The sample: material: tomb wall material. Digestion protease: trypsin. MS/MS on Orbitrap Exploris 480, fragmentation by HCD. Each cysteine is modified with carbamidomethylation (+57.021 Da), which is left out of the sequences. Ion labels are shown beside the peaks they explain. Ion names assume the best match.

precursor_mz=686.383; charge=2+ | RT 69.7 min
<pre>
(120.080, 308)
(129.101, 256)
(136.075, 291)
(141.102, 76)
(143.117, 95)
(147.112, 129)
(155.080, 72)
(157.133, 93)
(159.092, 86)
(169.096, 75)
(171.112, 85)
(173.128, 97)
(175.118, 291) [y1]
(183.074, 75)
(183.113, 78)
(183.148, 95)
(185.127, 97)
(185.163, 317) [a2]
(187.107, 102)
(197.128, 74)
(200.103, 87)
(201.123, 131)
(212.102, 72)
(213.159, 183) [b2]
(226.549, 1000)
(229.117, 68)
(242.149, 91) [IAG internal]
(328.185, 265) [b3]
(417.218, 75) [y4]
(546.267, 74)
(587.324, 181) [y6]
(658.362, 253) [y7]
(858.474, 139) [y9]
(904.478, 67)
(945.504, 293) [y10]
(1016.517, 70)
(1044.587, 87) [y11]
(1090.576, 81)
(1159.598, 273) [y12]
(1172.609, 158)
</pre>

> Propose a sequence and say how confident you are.
VIDVSSIAGIAGNR (prob. 0.99)

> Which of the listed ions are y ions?
y1, y4, y6, y7, y9, y10, y11 and y12.

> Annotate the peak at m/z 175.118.
That peak, m/z 175.118, is y1: the last residue (R), charge 1+.